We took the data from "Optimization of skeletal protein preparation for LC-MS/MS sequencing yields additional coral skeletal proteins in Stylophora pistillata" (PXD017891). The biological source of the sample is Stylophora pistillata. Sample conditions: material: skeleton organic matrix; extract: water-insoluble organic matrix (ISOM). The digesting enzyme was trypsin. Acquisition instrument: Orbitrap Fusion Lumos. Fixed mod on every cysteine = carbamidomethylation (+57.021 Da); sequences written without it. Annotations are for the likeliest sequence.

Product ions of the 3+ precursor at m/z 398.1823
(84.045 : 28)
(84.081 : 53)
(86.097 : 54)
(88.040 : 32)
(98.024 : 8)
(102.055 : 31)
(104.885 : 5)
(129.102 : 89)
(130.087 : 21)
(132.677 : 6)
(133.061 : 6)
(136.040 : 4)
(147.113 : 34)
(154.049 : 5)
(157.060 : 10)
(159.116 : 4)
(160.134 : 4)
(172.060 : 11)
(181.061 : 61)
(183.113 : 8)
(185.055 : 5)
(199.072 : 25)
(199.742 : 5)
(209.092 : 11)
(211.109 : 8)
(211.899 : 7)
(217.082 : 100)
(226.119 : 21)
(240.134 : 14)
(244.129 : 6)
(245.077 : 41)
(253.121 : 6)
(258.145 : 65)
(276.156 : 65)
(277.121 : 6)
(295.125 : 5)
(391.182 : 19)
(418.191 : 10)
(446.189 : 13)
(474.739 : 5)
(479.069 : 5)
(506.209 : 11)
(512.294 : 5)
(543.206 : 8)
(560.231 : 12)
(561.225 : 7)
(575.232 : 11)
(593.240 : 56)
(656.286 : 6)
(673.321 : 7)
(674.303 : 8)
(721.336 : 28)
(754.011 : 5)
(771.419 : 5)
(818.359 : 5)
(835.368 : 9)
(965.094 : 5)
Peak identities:
147.113 → y1
276.156 → y2
391.182 → y3
506.209 → y4
593.240 → y5
721.336 → y6
418.191 → y7 2+
474.739 → y8 2+
245.077 → b2
129.102 → y1-H2O
130.087 → y1-NH3
258.145 → y2-H2O
575.232 → y5-H2O
818.359 → y7-NH3
88.040 → a1
217.082 → a2
446.189 → int(KSDD)
84.045 → immonium E-H2O
84.081 → immonium K-NH3
86.097 → immonium L/I
102.055 → immonium E
ID: DELNKSDDEK
Certainty: very high, 99%
Mods: none | Share of listed intensity explained: 70% | Source protein: Uncharacterized protein (AWC38_SpisGene4534, A0A2B4SQ90) | Protein positions: 27-36 | Protein's organism: Stylophora pistillata | Cleavage: one end was not made by the enzyme